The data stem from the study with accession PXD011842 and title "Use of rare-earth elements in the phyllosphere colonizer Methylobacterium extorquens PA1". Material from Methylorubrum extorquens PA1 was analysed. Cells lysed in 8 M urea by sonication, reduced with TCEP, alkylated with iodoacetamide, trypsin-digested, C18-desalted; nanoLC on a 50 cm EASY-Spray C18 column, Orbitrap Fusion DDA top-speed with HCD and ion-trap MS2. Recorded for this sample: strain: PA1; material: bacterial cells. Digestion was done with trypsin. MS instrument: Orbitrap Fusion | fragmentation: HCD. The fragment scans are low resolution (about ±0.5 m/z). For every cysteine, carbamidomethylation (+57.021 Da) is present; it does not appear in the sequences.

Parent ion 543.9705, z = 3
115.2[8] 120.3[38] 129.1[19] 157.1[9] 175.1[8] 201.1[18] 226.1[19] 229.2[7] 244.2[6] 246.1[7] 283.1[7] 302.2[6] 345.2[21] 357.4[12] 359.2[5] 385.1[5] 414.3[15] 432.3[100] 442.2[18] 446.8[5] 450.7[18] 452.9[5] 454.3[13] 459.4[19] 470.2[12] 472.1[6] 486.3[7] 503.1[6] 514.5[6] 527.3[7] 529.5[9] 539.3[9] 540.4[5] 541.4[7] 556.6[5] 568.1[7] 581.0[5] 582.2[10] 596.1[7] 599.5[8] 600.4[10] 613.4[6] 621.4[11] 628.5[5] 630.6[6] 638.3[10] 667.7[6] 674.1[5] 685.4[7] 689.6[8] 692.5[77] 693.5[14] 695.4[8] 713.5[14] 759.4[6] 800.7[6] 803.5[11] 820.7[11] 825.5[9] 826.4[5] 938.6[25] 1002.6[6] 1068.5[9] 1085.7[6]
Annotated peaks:
y4: 432.3
y6: 692.5
imm F: 120.3
b9: 938.6
y3: 345.2
y8^2: 459.4
y4-H2O: 414.3
y6+i: 693.5
b7: 713.5
b7^2 or b3: 357.4
b4 or b9^2: 470.2
y7-NH3: 803.5
y7: 820.7
b6-H2O: 638.3
y1-H2O: 157.1
b5: 599.5
y1: 175.1
y5-H2O: 527.3
b10: 1085.7
y11^2: 581.0
Proposed sequence: IKDIEGGPQFLSGLR, 0.99
Molecular formula: C73H120N20O22
Monoisotopic mass: 1628.8886 Da
Error: +0.7 ppm
Bond coverage: 9 of 14
Protein match: Sulfite reductase [NADPH] hemoprotein beta-component (cysI, A9W4X6)
Position in protein: 401-415
Observed mass: 1628.890 Da
Order taken from the database: I1-I4, G13-L14